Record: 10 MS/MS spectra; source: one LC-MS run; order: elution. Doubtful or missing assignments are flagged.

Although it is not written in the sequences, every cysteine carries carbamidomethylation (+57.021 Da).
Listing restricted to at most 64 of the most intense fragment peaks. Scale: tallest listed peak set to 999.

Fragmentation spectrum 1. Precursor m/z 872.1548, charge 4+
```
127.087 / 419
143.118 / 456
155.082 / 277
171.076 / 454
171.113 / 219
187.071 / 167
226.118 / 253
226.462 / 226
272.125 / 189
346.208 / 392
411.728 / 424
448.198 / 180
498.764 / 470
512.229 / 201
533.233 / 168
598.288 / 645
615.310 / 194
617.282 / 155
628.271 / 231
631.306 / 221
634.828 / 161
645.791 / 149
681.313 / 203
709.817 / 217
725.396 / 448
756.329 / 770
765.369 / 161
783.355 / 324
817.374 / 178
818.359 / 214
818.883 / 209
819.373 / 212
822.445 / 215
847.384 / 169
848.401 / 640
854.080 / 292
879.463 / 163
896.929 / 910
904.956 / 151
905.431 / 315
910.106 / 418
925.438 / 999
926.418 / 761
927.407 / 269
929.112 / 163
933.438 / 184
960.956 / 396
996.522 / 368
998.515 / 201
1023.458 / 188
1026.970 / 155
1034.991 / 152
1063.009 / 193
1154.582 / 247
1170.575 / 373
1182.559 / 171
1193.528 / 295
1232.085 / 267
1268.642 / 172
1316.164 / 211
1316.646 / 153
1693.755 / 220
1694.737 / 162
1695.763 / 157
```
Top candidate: GAP(ox)GDRGEP(ox)GPP(ox)GPAGFAGPPGADGQPGAKGEP(ox)GDAGAK
Certainty: very low, 30%
Also possible: GAP(ox)GDRGEP(ox)GPP(ox)GPAGFAGPPGADGQP(ox)GAKGEPGDAGAK - very low, 5%; something unlisted - moderate, 65%
Observed mass: 3484.590 Da
Ions assigned (first sequence): y_4 (346.208), y_7 (631.306), y_9 (817.374), y_13 (1170.575), y_19++ (848.401), y_20++ (896.929), y_20+++ (598.288), y_21++ (925.438), y_22++ (960.956), y_24++ (1063.009), y_28++ (1232.085), y_29+++ (854.080), b_8 (756.329), b_11 (1023.458), b_11++ (512.229), b_13 (1193.528), b_14++ (645.791), b_15++ (681.313), b_16++ (709.817), b_17++ (783.355), b_18++ (818.883), b_19 (1693.755), b_19++ (847.384), GP-CO internal (127.087), GP internal (155.082), P(ox)G internal (171.076), GE internal (187.071), QP internal (226.118), P(ox)GDRGE internal (628.271)

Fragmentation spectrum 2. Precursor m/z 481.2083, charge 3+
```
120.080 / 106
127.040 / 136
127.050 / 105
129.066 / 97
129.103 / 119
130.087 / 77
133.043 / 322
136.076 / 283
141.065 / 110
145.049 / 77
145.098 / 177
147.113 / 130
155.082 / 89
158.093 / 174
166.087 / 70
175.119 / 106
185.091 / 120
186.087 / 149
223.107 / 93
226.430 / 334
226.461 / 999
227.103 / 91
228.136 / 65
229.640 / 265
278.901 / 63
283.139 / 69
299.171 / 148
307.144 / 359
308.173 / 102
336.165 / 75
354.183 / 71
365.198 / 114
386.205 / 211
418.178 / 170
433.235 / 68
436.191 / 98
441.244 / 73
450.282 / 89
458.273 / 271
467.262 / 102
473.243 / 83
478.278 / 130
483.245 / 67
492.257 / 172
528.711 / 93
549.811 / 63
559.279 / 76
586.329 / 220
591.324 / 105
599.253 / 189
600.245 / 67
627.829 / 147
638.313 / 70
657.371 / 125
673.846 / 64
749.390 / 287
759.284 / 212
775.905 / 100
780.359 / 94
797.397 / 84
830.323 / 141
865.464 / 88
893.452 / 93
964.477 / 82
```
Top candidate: NALSPEACYECK
Certainty: very high, 99%
Modified residues: only the fixed ones
Error: +1.2 ppm
Protein's organism: Homo sapiens
Observed mass: 1440.603 Da
Specificity: one end was not made by the enzyme
Order taken from the database: N1-A2, P5-E6
Ions assigned: y_1 (147.113), y_2 (307.144), y_3 (436.191), y_4 (599.253), y_5 (759.284), y_6 (830.323), y_8++ (528.711), b_2 (186.087), b_3 (299.171), b_4 (386.205), y_1-H2O (129.103), y_1-NH3 (130.087), y_3-H2O (418.178), a_2 (158.093), imm C(cam) (133.043), imm Y (136.076)

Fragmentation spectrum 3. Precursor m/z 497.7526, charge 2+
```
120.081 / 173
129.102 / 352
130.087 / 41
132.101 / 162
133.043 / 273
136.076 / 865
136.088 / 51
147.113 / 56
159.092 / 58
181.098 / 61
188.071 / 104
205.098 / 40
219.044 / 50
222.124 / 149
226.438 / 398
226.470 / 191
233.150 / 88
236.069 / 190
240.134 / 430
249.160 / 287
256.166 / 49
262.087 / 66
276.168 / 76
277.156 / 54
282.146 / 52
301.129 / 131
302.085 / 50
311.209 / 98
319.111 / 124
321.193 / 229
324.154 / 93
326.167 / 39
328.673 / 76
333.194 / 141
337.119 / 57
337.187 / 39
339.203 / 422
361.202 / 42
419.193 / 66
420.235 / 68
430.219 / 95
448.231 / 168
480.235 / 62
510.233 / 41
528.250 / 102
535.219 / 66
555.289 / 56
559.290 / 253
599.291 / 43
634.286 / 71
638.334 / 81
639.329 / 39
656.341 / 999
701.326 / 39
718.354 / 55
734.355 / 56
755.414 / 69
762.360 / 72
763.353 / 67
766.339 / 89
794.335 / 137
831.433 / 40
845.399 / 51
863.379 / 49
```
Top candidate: YLYHGQTL
Certainty: moderate, 80%
Also possible: something unlisted - very low, 20%
Observed mass: 993.491 Da
Ions assigned: y_1 (132.101), y_2 (233.150), y_3 (361.202), y_5 (555.289), y_6 (718.354), y_7 (831.433), b_2 (277.156), b_5 (634.286), b_6 (762.360), y_6-NH3 (701.326), b_7-H2O (845.399), a_2 (249.160), imm Y (136.076)

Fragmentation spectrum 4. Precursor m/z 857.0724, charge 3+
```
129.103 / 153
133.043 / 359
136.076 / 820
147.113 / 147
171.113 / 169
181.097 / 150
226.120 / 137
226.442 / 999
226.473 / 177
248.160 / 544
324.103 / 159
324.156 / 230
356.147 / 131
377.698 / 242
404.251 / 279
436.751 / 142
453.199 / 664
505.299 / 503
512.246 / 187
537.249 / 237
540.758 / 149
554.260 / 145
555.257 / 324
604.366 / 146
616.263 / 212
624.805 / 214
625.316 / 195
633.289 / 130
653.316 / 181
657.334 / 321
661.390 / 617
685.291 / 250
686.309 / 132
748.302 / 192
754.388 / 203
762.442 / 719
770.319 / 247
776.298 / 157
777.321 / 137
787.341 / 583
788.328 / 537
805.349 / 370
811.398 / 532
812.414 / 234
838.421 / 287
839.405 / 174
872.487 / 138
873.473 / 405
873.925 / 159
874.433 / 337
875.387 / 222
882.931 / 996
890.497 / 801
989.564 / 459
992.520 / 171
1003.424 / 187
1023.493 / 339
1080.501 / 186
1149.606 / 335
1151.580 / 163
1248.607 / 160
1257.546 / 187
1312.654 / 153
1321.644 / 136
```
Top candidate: VATNTCGTPPEEYCVQTGVTGVTK
Certainty: very high, 99%
Modified residues: only the fixed ones
Error: +4.6 ppm
Protein's organism: Homo sapiens
Observed mass: 2568.195 Da
Specificity: one end was not made by the enzyme
Order taken from the database: V1-A2, T3-T8, P9-E12, G21-V22
Ions assigned: y_1 (147.113), y_2 (248.160), y_4 (404.251), y_5 (505.299), y_6 (604.366), y_7 (661.390), y_8 (762.442), y_9 (890.497), y_10 (989.564), y_11 (1149.606), y_12 (1312.654), y_16++ (882.931), b_2 (171.113), b_8 (805.349), b_12 (1257.546), y_1-H2O (129.103), y_9-H2O (872.487), y_9-NH3 (873.473), y_9-H2O++ (436.751), y_16-H2O++ (873.925), b_8-H2O (787.341), b_8-NH3 (788.328), YC internal (324.103), PPE internal (324.156), PEE internal (356.147), PPEE internal (453.199), PPEEY internal (616.263), PPEEYC internal (776.298), imm C(cam) (133.043), imm Y (136.076)

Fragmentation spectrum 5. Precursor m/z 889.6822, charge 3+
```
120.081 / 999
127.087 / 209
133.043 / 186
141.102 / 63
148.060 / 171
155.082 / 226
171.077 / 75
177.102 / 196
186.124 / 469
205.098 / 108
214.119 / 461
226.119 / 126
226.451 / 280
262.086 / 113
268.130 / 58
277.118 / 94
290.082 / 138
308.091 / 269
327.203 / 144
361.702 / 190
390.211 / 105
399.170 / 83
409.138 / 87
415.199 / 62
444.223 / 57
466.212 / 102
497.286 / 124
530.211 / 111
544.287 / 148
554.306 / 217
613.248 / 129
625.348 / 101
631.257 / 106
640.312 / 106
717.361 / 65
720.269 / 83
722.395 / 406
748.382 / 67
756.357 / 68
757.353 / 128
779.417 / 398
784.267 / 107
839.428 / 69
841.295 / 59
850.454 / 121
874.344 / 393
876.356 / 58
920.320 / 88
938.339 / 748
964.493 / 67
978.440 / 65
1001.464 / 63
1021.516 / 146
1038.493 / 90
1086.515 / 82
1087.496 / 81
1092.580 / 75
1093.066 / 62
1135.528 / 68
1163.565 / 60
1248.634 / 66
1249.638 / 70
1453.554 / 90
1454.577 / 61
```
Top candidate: NVIGGFECTCEEGFEPGPM(ox)MTCE
Certainty: very low, 30%
Also possible: NVIGGFECTCEEGFEPGPMM(ox)TCE - very low, 30%; NVIGGFECTCEEGFEPGP(ox)MMTCE - very low, 25%; NVIGGFECTCEEGFEP(ox)GPMMTCE - very low, 5%
Protein's organism: Homo sapiens
Observed mass: 2666.025 Da
Ions assigned (first sequence): y_1 (148.060), y_2 (308.091), y_3 (409.138), y_6 (784.267), y_7 (841.295), y_8 (938.339), b_2 (214.119), b_3 (327.203), b_7 (717.361), b_9 (978.440), y_2-H2O (290.082), y_6-CH4SO (720.269), y_8-CH4SO (874.344), y_8-H2O (920.320), a_2 (186.124), PGPM(ox) internal (399.170), PGPM(ox)M internal (530.211), PGPM(ox)MT internal (631.257), imm F (120.081), imm C(cam) (133.043)

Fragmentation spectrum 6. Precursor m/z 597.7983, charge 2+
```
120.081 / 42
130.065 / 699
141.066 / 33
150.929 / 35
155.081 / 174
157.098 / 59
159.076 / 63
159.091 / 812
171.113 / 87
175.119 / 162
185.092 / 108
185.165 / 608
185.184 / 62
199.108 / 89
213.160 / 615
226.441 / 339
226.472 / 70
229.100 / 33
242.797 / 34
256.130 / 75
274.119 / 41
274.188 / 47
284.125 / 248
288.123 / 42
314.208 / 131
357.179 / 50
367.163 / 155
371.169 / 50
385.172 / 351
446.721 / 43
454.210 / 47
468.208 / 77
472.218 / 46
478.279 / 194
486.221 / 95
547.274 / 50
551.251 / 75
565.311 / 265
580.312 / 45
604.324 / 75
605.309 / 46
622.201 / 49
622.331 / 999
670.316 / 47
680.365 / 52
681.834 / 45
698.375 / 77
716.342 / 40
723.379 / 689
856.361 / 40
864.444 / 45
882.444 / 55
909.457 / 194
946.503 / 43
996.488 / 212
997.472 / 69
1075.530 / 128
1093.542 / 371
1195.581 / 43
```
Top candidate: TPSWTGSGFVR
Certainty: very high, 99%
Modified residues: none
Error: -0.7 ppm
Protein's organism: Homo sapiens
Observed mass: 1193.582 Da
Specificity: one end was not made by the enzyme
Order taken from the database: G8-F9
Ions assigned: y_1 (175.119), y_2 (274.188), y_4 (478.279), y_5 (565.311), y_6 (622.331), y_7 (723.379), y_8 (909.457), y_9 (996.488), y_10 (1093.542), y_10++ (547.274), b_2 (199.108), b_4 (472.218), y_6-H2O (604.324), y_6-NH3 (605.309), y_8-NH3++ (446.721), y_10-H2O (1075.530), b_4-H2O (454.210), a_2 (171.113), TG-H2O internal (141.066), PS-CO internal (157.098), TG internal (159.076), PS internal (185.092), SW internal (274.119), PSW internal (371.169), imm F (120.081), imm W (159.091)

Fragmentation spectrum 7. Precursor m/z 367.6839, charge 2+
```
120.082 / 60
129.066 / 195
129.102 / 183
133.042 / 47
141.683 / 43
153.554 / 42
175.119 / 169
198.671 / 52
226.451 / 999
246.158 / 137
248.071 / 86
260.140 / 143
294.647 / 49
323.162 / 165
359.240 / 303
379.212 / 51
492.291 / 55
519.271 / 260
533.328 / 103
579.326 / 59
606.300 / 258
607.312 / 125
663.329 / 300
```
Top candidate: AGSCLAR
Certainty: very high, 99%
Modified residues: only the fixed ones
Error: -1.2 ppm
Protein's organism: Homo sapiens
Observed mass: 733.353 Da
Specificity: one end was not made by the enzyme
Order taken from the database: none
Ions assigned: y_1 (175.119), y_2 (246.158), y_3 (359.240), y_4 (519.271), y_4++ (260.140), y_5 (606.300), y_6 (663.329), b_2 (129.066), y_5-H2O++ (294.647), y_6-H2O++ (323.162), SC internal (248.071), imm C(cam) (133.042)

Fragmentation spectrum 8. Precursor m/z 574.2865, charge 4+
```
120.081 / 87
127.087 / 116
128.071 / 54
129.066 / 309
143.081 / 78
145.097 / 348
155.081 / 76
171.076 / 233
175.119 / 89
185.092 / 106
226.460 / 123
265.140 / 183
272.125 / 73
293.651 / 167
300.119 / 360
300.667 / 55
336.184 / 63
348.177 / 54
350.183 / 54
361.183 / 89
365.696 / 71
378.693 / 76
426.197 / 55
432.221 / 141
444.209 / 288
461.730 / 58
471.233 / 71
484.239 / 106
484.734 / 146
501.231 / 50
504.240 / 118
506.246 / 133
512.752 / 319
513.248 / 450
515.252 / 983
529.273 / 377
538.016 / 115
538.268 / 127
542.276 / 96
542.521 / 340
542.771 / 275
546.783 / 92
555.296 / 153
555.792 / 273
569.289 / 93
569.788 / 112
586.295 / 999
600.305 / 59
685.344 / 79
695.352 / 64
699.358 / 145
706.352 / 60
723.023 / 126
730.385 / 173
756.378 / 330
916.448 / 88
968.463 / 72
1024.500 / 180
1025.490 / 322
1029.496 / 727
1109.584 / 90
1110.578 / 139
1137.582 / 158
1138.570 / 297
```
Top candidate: no peptide assigned
Observed mass: 2293.117 Da

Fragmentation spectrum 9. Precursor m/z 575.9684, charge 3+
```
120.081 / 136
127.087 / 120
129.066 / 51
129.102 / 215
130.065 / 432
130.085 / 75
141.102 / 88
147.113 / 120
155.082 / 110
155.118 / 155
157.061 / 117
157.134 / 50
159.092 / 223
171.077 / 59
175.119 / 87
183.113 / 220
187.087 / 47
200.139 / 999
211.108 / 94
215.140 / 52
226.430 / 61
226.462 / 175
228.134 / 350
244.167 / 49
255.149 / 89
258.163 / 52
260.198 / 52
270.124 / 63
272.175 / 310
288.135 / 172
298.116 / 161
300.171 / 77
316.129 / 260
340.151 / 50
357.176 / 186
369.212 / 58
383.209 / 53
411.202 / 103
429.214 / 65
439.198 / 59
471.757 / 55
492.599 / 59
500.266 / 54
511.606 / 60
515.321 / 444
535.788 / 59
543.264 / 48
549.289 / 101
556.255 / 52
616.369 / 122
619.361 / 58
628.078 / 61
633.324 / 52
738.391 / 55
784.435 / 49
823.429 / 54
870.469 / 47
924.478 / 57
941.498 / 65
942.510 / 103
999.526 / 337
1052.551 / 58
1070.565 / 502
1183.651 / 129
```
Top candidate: NLEWIAGGT(-h2o)WTPSALK
Certainty: moderate, 80%
Also possible: something unlisted - very low, 20%
Observed mass: 1724.883 Da
Ions assigned: y_1 (147.113), y_2 (260.198), y_5 (515.321), y_5++ (258.163), y_6 (616.369), y_9 (942.510), y_9++ (471.757), y_10 (999.526), y_10++ (500.266), y_11 (1070.565), y_11++ (535.788), y_12 (1183.651), b_2 (228.134), b_3 (357.176), b_4 (543.264), y_1-H2O (129.102), y_1-NH3 (130.085), y_6-NH3++ (300.171), y_7-H2O (784.435), y_11-H2O (1052.551), b_2-NH3 (211.108), b_3-NH3 (340.151), a_2 (200.139), AG internal (129.066), T(-h2o)W internal (270.124), WT internal (288.135), EW internal (316.129), PSAL internal (369.212), LEW-H2O internal (411.202), LEW internal (429.214), imm W (159.092)

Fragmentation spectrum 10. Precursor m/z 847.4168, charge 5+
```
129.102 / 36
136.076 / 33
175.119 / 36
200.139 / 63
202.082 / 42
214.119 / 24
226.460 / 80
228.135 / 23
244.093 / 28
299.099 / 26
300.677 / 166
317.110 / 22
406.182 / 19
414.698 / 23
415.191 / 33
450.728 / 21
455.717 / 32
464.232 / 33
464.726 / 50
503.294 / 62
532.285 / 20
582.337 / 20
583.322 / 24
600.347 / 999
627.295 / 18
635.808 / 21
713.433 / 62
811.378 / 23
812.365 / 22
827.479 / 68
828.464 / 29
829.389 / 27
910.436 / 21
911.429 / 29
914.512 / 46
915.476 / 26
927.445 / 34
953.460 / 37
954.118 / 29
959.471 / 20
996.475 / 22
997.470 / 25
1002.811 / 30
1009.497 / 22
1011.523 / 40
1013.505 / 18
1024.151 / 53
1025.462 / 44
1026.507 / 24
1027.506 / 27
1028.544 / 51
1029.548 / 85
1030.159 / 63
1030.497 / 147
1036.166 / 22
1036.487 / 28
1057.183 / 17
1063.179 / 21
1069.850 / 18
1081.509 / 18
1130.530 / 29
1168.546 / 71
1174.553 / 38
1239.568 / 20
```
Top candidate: QVKDN(deam)ENVVNEYSSELEKHQLYIDETVNSNIPTNLR
Certainty: very low, 25%
Also possible: QVKDNENVVN(deam)EYSSELEKHQLYIDETVNSNIPTNLR - very low, 20%; QVKDNEN(deam)VVNEYSSELEKHQLYIDETVNSNIPTNLR - very low, 15%; QVKDNENVVNEYSSELEKHQLYIDETVN(deam)SNIPTNLR - very low, 10%; something unlisted - very low, 30%
Observed mass: 4232.048 Da
Ions assigned (first sequence): y_1 (175.119), y_4 (503.294), y_5 (600.347), y_5++ (300.677), y_6 (713.433), y_7 (827.479), y_8 (914.512), y_9 (1028.544), b_2 (228.135), b_7++ (415.191), b_8++ (464.726), b_9 (1027.506), b_11++ (635.808), b_24+++ (959.471), b_26+++ (1036.166), y_5-H2O (582.337), y_5-NH3 (583.322), y_9-NH3 (1011.523), b_7-H2O++ (406.182), b_8-H2O (910.436), b_8-H2O++ (455.717), b_9-H2O (1009.497), b_11-NH3++ (627.295), a_2 (200.139), NS internal (202.082), NV internal (214.119), EN internal (244.093), imm Y (136.076)

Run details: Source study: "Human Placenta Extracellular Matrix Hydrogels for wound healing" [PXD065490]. Organism of origin: Homo sapiens. The sample: material: decellularized placental extracellular matrix. The sample was digested using trypsin. MS used: Orbitrap Exploris 480.